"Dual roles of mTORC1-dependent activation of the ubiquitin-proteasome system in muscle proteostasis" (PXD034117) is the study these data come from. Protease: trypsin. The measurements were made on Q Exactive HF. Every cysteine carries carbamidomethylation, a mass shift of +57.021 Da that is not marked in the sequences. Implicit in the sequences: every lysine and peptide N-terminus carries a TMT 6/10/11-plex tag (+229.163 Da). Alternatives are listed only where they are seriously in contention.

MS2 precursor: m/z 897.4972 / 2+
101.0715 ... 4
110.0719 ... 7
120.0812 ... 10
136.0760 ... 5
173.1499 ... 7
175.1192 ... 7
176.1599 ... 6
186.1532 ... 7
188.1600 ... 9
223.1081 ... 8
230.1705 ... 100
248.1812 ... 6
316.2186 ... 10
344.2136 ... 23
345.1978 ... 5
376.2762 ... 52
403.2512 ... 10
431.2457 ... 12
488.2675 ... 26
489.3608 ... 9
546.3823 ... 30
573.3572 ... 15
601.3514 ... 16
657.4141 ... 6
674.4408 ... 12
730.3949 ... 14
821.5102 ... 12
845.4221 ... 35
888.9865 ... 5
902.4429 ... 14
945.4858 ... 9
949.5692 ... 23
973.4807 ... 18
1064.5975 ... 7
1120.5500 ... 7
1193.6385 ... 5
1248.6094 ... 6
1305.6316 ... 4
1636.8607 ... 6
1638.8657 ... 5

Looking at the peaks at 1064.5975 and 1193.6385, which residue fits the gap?
The spacing comes out at 129.0410. That corresponds to glutamate (E), residue mass 129.0426.

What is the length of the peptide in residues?
Residues: 13.

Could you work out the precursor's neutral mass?
With 1.00728 as the proton mass, (m/z − 1.00728) × 2 = 1792.980 Da.

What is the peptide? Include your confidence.
#1 NSGIEN(deam)GAFQGLK (very high, 99%)

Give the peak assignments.
230.1705 [tag ion], 376.2762 [y1], 845.4221 [b6], 546.3823 [y3], 488.2675 [b3], 949.5692 [y7], 344.2136 [b1], 973.4807 [b8], 601.3514 [b4], 573.3572 [a4], 730.3949 [b5], 902.4429 [b7], 431.2457 [b2], 674.4408 [y4], 821.5102 [y5], 316.2186 [a1], 120.0812 [F immonium], 403.2512 [a2], 489.3608 [y2], 945.4858 [a8], 1064.5975 [y8], 1120.5500 [b9], 657.4141 [y4-NH3], 1248.6094 [b10], 888.9865 [prec-NH3²⁺], 1193.6385 [y9], 101.0715 [Q immonium], 1305.6316 [b11]